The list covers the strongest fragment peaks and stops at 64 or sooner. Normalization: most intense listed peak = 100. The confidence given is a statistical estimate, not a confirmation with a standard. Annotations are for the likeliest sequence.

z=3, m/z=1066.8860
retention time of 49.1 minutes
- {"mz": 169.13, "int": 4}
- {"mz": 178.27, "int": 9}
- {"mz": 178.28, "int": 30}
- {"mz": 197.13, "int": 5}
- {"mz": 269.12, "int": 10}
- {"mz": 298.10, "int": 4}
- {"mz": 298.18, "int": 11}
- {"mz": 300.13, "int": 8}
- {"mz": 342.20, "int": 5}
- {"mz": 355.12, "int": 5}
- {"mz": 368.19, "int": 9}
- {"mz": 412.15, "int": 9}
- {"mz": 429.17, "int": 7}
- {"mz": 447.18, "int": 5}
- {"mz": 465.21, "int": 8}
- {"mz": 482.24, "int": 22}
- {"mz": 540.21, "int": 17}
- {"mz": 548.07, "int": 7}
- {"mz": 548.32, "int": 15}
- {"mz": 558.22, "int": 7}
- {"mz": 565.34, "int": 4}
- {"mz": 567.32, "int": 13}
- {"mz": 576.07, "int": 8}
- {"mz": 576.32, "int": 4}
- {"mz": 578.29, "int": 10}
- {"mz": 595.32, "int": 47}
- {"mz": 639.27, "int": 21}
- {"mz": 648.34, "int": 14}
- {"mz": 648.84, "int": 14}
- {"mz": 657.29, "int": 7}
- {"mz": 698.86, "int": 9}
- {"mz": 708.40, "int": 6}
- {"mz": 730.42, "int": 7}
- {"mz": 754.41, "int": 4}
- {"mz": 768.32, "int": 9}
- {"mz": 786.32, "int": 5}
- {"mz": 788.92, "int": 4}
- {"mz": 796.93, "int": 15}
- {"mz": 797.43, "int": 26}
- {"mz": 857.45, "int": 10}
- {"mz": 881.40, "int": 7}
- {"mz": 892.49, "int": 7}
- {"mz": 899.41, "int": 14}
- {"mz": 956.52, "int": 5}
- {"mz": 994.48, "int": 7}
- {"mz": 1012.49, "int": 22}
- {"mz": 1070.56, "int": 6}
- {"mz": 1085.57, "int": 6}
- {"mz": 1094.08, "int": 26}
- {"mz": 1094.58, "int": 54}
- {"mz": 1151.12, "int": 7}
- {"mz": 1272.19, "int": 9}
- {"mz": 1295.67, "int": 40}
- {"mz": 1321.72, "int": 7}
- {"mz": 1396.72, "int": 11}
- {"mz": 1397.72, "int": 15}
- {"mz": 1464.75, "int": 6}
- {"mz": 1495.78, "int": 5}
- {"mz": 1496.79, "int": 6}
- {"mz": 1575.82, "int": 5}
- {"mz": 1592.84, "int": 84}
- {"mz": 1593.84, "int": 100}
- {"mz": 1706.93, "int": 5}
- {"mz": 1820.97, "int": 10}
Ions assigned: 565.34 y4 | 857.45 y6 +YE | 956.52 y7 +V | 1070.56 y8 +N | 1295.67 y10 +PQ | 648.34 y10^2 | 1396.72 y11 +T | 698.86 y11^2 | 1495.78 y12 +V | 1592.84 y13 +P | 796.93 y13^2 | 1094.08 y19^2 | 558.22 b6 | 657.29 b7 +V | 786.32 b8 +E | 899.41 b9 +L | 1012.49 b10 +I | 548.32 y4-17 | 1575.82 y13-17 | 1085.57 y19-17^2 | 298.10 b3-18 | 355.12 b4-18 | 412.15 b5-18 | 540.21 b6-18 | 639.27 b7-18 | 768.32 b8-18 | 881.40 b9-18 | 994.48 b10-18 | 169.13 PV-28 internal | 197.13 PV internal | 269.12 PNG internal | 298.18 PVT internal | 300.13 GGGQ internal | 342.20 VEL internal | 368.19 PNGV internal | 482.24 PNGVN internal | 595.32 PNGVNI internal | 648.84 y10^2 M+1 | 797.43 y13^2 M+1 | 1094.58 y19^2 M+1 | 1397.72 y11 M+1 | 1496.79 y12 M+1 | 1593.84 y13 M+1
Proposed peptide: EEGGGQVELIPNGVNIPVTPQNVYEYVRK
Certainty: very likely
Precursor error: +0.1 ppm
Order not fixed by the main ion series: E1-Q6, P11-I16, P20-Q21, Y24-E25, Y26-K29

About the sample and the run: The study covers Homo sapiens and Mus musculus. Recorded for this sample: genotype: JMJD5 catalytically dead mutant. Protein digestion was performed with trypsin. Spectra were recorded on Orbitrap Fusion Lumos using HCD fragmentation.